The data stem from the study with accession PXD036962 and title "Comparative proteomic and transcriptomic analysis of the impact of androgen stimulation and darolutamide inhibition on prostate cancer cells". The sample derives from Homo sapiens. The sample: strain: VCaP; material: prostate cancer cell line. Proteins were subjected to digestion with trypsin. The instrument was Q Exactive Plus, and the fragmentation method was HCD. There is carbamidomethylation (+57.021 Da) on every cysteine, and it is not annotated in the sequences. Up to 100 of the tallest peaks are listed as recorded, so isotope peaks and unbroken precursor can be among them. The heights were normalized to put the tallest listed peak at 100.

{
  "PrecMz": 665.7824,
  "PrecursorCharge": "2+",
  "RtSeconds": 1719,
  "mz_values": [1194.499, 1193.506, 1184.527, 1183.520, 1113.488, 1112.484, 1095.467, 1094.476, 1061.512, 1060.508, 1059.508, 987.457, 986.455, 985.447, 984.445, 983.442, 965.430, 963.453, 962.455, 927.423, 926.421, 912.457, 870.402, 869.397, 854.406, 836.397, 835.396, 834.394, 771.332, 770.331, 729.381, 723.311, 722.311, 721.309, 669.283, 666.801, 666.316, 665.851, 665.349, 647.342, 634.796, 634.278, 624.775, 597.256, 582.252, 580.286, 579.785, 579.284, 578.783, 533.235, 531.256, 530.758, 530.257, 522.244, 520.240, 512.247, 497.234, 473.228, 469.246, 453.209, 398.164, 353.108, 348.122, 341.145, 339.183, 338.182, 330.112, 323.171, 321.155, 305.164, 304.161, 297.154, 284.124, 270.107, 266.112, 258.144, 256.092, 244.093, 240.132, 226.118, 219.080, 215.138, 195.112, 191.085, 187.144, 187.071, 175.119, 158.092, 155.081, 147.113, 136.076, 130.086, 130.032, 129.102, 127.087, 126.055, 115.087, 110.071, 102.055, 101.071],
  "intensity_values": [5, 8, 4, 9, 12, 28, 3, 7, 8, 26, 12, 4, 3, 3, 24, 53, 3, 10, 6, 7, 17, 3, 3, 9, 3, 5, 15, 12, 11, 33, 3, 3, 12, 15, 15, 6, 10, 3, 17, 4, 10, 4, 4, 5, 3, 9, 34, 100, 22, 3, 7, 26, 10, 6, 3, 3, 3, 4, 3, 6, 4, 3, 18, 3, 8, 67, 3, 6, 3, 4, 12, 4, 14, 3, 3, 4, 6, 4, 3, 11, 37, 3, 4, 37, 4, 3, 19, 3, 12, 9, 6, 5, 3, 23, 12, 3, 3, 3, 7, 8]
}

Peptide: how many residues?
Residue count: 12.

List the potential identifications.
M(ox)AEGGVTSEDYR
Match confidence: confident, 99%

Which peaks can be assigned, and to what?
102.055	E immonium
136.076	Y immonium
155.081	b2-64
158.092	y1-17
175.119	y1
187.071	int EG
191.085	a2
219.080	b2
240.132	int GVT-18
244.093	int EGG
258.144	int GVT
284.124	b3-64
321.155	y2-17
330.112	b3-18
338.182	y2
339.183	y2 13C
341.145	b4-64
348.122	b3
398.164	b5-64
453.209	y3
497.234	b6-64
582.252	y4
669.283	y5
770.331	y6
771.332	y6 13C
869.397	y7
870.402	y7 13C
926.421	y8
927.423	y8 13C
965.430	y9-18
983.442	y9
984.445	y9 13C
985.447	y9 13C2
986.455	y9 13C3
1094.476	y10-18
1112.484	y10
1113.488	y10 13C
1183.520	y11
1184.527	y11 13C
Another precursor seems to contribute: GDPPQLSNSEER (2+, m/z 664.81): b3 270.107, y2 304.161, y5 634.278, y6 721.309, y7 834.394, y8 962.455, y9 1059.508